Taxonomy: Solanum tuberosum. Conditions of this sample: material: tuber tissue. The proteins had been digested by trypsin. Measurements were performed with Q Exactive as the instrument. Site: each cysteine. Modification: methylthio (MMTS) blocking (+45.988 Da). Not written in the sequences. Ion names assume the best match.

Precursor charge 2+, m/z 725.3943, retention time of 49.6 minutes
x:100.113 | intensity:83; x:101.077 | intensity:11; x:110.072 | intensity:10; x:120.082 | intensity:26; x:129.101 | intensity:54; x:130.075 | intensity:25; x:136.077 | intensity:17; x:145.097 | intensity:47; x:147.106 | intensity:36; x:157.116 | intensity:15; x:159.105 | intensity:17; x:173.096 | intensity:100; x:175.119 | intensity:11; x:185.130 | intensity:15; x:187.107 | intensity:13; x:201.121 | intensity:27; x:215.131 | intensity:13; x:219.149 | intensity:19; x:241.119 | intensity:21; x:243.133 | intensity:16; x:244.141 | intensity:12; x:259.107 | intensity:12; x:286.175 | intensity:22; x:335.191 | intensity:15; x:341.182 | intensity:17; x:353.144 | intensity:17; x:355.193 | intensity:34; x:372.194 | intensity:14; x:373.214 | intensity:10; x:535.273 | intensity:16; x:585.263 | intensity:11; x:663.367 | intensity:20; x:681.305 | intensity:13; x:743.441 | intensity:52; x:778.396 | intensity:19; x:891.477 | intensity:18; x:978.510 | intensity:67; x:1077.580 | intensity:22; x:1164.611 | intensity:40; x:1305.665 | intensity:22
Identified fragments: 335.191 = y3 +STK | 535.273 = y5 +AE | 663.367 = y6 +K | 778.396 = y7 +D | 891.477 = y8 +L | 978.510 = y9 +S | 1077.580 = y10 +V | 1164.611 = y11 +S | 286.175 = b3 +TAL | 129.101 = y1-H2O | 145.097 = a2
Top hit: TALSVSLDKAESTK
Match confidence: 0.99
PTMs: none; Chemical formula: C61H108N16O24; Monoisotopic mass: 1448.7722 Da; Backbone bonds with an ion: 8 of 13; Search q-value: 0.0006; Measured neutral mass: 1448.774 Da